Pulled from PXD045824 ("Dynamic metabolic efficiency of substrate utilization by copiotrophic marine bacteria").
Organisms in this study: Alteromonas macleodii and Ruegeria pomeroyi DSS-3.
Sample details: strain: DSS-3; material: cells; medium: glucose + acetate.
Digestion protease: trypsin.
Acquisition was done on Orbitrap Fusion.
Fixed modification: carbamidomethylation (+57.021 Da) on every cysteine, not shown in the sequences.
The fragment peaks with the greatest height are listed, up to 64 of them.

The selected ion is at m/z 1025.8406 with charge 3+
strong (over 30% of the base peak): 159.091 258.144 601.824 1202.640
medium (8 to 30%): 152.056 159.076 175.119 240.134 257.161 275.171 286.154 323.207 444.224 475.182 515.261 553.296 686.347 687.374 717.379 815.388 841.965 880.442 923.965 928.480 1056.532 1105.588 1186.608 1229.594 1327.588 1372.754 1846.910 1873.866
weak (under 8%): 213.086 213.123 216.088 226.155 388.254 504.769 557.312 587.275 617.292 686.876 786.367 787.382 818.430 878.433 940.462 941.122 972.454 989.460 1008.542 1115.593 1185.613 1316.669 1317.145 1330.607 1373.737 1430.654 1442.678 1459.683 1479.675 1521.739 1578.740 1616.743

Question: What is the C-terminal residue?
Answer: Residue: lysine (K).

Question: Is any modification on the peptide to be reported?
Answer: No, none.

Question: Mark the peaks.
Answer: 275.171 -> y2; 388.254 -> y3; 717.379 -> y6; 880.442 -> y7; 1008.542 -> y8; 504.769 -> y8 2+; 1105.588 -> y9; 553.296 -> y9 2+; 1202.640 -> y10; 601.824 -> y10 2+; 1372.754 -> y12; 686.876 -> y12 2+; 1846.910 -> y16; 923.965 -> y16 2+; 159.076 -> b2; 258.144 -> b3; 444.224 -> b4; 515.261 -> b5; 1229.594 -> b11; 1873.866 -> b17; 257.161 -> y2-H2O; 1185.613 -> y10-NH3; 240.134 -> b3-H2O; 786.367 -> b14-NH3 2+; 213.086 -> DP internal; 226.155 -> PK internal; 286.154 -> VW internal; 323.207 -> PPK internal; 475.182 -> DPDF internal; 557.312 -> PPKYA internal; 686.347 -> PPKYAE internal; 159.091 -> immonium W; 687.374 -> y12 2+ isotope; 1186.608 -> y10-NH3 isotope

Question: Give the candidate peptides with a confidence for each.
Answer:
- SAVWAQNQKTDPDFDGLPPKYAEELQK | 99%